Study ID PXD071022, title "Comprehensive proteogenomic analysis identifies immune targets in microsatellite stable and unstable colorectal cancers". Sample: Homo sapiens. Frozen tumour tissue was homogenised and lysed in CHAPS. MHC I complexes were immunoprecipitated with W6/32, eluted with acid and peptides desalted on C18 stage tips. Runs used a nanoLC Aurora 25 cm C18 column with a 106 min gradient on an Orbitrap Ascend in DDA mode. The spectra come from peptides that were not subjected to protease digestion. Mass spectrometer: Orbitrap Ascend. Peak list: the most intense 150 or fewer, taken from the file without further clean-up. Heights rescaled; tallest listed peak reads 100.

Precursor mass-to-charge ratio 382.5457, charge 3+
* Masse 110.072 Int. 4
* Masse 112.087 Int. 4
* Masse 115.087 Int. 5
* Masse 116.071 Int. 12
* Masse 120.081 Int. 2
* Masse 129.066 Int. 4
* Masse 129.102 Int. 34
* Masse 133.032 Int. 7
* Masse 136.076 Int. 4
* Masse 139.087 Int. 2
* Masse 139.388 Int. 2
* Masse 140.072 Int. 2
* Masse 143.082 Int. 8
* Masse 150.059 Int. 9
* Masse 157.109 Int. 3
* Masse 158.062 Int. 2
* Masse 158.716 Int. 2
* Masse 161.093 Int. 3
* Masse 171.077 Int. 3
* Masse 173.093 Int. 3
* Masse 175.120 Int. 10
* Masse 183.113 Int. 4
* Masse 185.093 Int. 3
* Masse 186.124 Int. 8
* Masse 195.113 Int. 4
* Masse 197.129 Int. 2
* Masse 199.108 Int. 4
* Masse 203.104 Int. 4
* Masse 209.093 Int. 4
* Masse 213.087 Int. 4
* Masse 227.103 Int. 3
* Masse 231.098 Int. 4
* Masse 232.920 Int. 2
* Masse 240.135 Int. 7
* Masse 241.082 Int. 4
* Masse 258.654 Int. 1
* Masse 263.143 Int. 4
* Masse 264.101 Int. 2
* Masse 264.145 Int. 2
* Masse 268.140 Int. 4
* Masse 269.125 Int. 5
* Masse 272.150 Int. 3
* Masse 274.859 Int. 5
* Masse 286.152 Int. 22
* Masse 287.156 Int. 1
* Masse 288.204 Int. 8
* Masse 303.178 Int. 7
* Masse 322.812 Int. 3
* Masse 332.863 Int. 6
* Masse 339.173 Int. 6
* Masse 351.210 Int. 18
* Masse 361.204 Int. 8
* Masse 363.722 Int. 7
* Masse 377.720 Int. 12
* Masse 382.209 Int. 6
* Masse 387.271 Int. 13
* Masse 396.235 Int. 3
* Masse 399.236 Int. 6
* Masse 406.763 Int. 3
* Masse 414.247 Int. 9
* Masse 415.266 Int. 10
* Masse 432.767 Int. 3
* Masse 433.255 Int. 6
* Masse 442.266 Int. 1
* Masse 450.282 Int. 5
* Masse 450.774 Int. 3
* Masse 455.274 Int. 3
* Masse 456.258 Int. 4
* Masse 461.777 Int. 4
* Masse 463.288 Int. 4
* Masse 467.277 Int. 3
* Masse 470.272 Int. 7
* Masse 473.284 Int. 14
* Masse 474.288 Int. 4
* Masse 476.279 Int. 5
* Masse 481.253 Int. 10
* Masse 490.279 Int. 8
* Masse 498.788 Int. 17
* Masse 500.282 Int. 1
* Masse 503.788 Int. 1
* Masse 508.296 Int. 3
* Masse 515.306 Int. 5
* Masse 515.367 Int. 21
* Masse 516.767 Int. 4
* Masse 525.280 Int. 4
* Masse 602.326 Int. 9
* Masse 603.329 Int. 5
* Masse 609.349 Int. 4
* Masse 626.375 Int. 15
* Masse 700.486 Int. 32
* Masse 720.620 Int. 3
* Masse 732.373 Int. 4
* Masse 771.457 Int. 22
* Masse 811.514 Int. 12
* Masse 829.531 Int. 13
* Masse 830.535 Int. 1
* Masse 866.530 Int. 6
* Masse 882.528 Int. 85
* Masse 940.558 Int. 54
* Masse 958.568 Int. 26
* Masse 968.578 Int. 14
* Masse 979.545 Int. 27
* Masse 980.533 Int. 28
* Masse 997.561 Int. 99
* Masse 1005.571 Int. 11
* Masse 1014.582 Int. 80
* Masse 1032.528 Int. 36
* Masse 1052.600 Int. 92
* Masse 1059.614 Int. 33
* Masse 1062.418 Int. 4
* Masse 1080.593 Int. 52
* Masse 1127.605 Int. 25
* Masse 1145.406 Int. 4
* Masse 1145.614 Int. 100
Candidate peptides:
  RELARQKNM | 99%
Modifications: none
Mass error: +1.5 ppm
Matched intensity: 17%
Cleavages seen: 7 of 8
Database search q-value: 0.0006
Stretches of unproven order: R1-E2
Ion assignments: {"150.059": "y1", "264.101": "y2", "286.152": "b2", "399.236": "b3", "470.272": "b4", "626.375": "b5", "377.720": "b6^2+", "882.528": "b7", "498.788": "b8^2+", "268.140": "b2-H2O", "269.125": "b2-NH3", "609.349": "b5-NH3", "432.767": "b7-H2O^2+", "433.255": "b7-NH3^2+", "979.545": "b8-NH3", "490.279": "b8-NH3^2+", "112.087": "immonium R-NH3", "287.156": "b2 13C"}
Another precursor seems to contribute: STEEGKKVLR, charge 3, m/z 382.89; its peaks: y1 175.120, y2 288.204, y3 387.271, y4 515.367, y6 700.486, y7 829.531, y8 958.568, y9 1059.614